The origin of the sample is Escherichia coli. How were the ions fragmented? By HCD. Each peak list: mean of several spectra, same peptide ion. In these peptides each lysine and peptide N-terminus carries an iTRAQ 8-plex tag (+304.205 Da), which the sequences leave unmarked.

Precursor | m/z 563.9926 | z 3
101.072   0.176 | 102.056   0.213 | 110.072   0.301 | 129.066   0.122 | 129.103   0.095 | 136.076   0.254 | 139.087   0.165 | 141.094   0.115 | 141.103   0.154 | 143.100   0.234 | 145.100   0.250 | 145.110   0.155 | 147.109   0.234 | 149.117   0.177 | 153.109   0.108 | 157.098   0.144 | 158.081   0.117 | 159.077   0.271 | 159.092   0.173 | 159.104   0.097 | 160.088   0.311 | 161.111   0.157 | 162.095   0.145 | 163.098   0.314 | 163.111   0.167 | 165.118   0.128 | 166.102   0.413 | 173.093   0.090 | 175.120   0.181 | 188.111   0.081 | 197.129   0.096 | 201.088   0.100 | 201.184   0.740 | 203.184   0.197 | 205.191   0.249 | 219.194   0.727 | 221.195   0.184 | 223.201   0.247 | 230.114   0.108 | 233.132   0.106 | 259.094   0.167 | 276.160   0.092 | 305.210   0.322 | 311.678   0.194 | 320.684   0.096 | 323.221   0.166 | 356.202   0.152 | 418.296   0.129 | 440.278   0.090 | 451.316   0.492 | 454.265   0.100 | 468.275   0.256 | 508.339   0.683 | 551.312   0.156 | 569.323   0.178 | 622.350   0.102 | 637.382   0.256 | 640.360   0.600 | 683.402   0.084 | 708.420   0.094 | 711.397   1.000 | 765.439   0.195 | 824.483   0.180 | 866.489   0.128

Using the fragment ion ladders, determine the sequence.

The precursor ion at m/z 563.9926 carries charge 3+, so its neutral mass is 1688.956 Da.

y series from the C-terminal end, starting value H2O + H+ (19.018):
y1 451.316: +432.298 = K(+304.21)
y2 508.339: +57.023 = G
y3 637.382: +129.043 = E
y4 708.420: +71.038 = A
y5 765.439: +57.019 = G
y6 866.489: +101.050 = T
Subtract the last y ion from the whole peptide (MH+): 823.47 = a stretch that the mass alone does not identify

We read the b series from the N-terminus, starting from a proton (1.007):
b1 468.275: +467.268 = Y with the terminal +304.21
b2 569.323: +101.048 = T
b3 640.360: +71.037 = A
b4 711.397: +71.037 = A
b5 824.483: +113.086 = L/I

The matched peptide is YTAAITGAEGK, calculated mass 1688.956 Da. Telling L from I takes more than these masses.

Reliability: 99%
Annotated peaks:
ion	m/z
imm(E)	102.056
imm(Y)	136.076
int. TGA	230.114
intact tag	305.210
a1	440.278
y1	451.316
b1	468.275
y2	508.339
b2-H2O	551.312
b2	569.323
b3-H2O	622.350
y3	637.382
b3	640.360
a4	683.402
y4	708.420
b4	711.397
y5	765.439
b5	824.483
y6	866.489